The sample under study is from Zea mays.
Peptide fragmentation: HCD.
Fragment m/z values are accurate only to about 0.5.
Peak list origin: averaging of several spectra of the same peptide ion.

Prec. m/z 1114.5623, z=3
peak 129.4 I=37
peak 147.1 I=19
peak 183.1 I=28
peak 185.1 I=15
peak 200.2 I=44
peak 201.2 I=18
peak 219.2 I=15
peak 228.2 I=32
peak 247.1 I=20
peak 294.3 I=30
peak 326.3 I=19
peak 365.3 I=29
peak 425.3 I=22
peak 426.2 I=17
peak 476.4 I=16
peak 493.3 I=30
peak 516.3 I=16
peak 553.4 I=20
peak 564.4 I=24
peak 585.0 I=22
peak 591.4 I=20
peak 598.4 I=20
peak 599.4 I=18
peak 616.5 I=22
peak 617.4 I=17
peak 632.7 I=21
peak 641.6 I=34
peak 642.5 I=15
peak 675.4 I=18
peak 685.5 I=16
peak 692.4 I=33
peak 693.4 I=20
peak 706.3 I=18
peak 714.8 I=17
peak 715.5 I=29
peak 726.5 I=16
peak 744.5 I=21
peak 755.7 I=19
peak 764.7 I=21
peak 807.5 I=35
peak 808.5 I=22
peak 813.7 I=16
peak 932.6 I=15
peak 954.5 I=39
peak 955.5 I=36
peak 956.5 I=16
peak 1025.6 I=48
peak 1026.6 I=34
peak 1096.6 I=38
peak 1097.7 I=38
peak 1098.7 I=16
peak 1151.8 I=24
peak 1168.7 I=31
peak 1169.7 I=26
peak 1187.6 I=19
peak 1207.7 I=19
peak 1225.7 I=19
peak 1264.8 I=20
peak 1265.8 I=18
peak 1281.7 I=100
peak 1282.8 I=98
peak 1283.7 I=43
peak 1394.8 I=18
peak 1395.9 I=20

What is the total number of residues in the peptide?
Residue count: 31.

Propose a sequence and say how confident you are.
QVSEATKPDLVIFVMDSSIGQAAFDQAQAFK [99%]

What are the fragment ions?
147.1 [y1+ +K], 294.3 [y2+ +F], 365.3 [y3+ +A], 183.1 [y3++], 493.3 [y4+ +Q], 247.1 [y4++], 564.4 [y5+ +A], 692.4 [y6+ +Q], 807.5 [y7+ +D], 954.5 [y8+ +F], 1025.6 [y9+ +A], 1096.6 [y10+ +A], 1281.7 [y12+ +GQ], 1394.8 [y13+ +I], 228.2 [b2+ +QV], 616.5 [b6+], 744.5 [b7+ +K], 1168.7 [b11+], 585.0 [b11++], 764.7 [b14++ +IFV], 476.4 [y4-NH3+], 675.4 [y6-NH3+], 598.4 [b6-H2O+], 726.5 [b7-H2O+], 200.2 [a2+], 641.6 [b12++ or y12++], 1264.8 [b12-NH3+ or y12-NH3+], 808.5 [y7+ iso1], 1026.6 [y9+ iso1], 1169.7 [b11+ iso1], 1282.8 [y12+ iso1]

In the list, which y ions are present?
y1, y2, y3, y4, y5, y6, y7, y8, y9, y10, y12 and y13.

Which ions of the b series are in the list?
b2, b6, b7, b11 and b14.